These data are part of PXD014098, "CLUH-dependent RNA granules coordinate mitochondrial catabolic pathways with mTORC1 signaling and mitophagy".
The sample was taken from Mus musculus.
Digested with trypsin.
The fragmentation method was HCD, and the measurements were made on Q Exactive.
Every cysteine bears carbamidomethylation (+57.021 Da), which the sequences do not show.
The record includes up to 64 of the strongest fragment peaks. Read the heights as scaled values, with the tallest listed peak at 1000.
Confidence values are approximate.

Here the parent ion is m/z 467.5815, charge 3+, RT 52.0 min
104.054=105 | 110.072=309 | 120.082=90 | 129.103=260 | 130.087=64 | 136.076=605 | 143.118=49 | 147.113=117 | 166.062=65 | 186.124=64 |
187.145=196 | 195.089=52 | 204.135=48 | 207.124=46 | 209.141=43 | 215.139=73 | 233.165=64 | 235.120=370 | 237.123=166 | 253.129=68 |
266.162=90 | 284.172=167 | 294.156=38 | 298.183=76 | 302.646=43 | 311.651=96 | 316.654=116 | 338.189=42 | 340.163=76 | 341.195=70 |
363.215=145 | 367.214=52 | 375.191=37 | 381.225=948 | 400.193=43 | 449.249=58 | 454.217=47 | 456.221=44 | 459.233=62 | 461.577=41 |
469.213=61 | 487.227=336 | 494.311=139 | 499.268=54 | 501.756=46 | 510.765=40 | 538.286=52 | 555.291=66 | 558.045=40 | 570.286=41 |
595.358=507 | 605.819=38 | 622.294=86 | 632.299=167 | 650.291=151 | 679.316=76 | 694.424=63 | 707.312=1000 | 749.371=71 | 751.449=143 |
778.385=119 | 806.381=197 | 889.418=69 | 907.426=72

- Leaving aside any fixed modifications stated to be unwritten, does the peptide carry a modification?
  No, nothing to report.

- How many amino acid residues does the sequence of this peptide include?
  The peptide is 12 residues long.

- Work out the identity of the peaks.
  {"147.113": "y1 +K", "284.172": "y2 +H", "381.225": "y3 +P", "494.311": "y4 +L", "595.358": "y5 +T", "298.183": "y5++", "694.424": "y6 +V", "751.449": "y7 +G", "400.193": "b3 +NRE", "487.227": "b4 +S", "650.291": "b5 +Y", "707.312": "b6 +G", "806.381": "b7 +V", "907.426": "b8 +T", "454.217": "b8++", "510.765": "b9++ +L", "129.103": "y1-H2O", "130.087": "y1-NH3", "266.162": "y2-H2O", "363.215": "y3-H2O", "449.249": "y8-NH3++", "469.213": "b4-H2O", "889.418": "b8-H2O", "501.756": "b9-H2O++", "459.233": "a4", "622.294": "a5", "679.316": "a6", "778.385": "a7", "461.577": "prec-H2O+++", "187.145": "internal TL-CO", "207.124": "internal PH-CO", "215.139": "internal TL", "235.120": "internal PH", "110.072": "immonium H", "136.076": "immonium Y"}

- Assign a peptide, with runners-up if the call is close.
    NRESYGVTLPHK [secure]
Likely co-fragmented peptide: TYVRDKPHVNVGTIGHVDHGK/5 at m/z 466.65, with y2 204.135, y3 341.195, y4 456.221, y5 555.291, y7 749.371